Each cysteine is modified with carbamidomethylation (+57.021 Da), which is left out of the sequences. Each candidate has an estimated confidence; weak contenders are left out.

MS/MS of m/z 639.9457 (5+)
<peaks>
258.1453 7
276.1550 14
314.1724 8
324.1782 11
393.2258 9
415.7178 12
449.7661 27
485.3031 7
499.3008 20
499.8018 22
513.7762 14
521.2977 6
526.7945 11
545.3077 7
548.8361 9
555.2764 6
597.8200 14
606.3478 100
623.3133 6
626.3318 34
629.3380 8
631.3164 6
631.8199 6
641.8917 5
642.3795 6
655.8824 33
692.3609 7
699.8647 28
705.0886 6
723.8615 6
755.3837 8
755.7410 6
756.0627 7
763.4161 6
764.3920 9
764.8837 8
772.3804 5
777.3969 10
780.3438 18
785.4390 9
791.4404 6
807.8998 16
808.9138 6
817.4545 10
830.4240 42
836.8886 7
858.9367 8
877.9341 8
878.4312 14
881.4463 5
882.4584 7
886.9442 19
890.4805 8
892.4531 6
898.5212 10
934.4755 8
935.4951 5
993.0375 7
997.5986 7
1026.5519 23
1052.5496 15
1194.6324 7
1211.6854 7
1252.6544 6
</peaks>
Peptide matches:
- AVVAHHAVLVVDVLGTSEFGPAPVPDKVDEK [secure]
Modifications: none | Chemical formula: C145H231N37O44 | Monoisotopic mass: 3194.6976 Da | Intensity explained: 69% | Cleavages seen: 15 of 30 | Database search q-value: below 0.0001 | Protein: Biosynthetic arginine decarboxylase (speA, A0A7Y4IF32) | Location: 365-395 | Observed mass: 3194.692 Da
Peak identities: 276.1550 [y2]; 830.4240 [y7]; 415.7178 [y7^2+]; 1026.5519 [y9]; 513.7762 [y9^2+]; 1194.6324 [y11]; 597.8200 [y11^2+]; 626.3318 [y12^2+]; 699.8647 [y13^2+]; 764.3920 [y14^2+]; 807.8998 [y15^2+]; 886.9442 [y17^2+]; 785.4390 [b8]; 393.2258 [b8^2+]; 898.5212 [b9]; 449.7661 [b9^2+]; 997.5986 [b10]; 499.3008 [b10^2+]; 548.8361 [b11^2+]; 1211.6854 [b12]; 606.3478 [b12^2+]; 655.8824 [b13^2+]; 258.1453 [y2-H2O]; 755.3837 [y14-H2O^2+]; 877.9341 [y17-H2O^2+]; 878.4312 [y17-NH3^2+]; 934.4755 [y18-H2O^2+]; 890.4805 [b18-H2O^2+]; 314.1724 [internal-VVD]; 555.2764 [internal-PDKVD]; 499.8018 [b10^2+ M+1]

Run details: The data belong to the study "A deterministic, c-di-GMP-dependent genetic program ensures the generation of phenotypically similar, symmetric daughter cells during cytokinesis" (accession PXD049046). Taxonomy: Myxococcus xanthus. Experimental condition: material: cells; treatment: biotin 100 µM and cephalexin 35 µg/ml; time: 4 h; medium: 1% CTT liquid medium; extract: streptavidin enrichment of biotinylated proteins, on-bead tryptic digest. The proteins had been digested by trypsin. Instrument: Orbitrap Exploris 480 (fragmentation by HCD).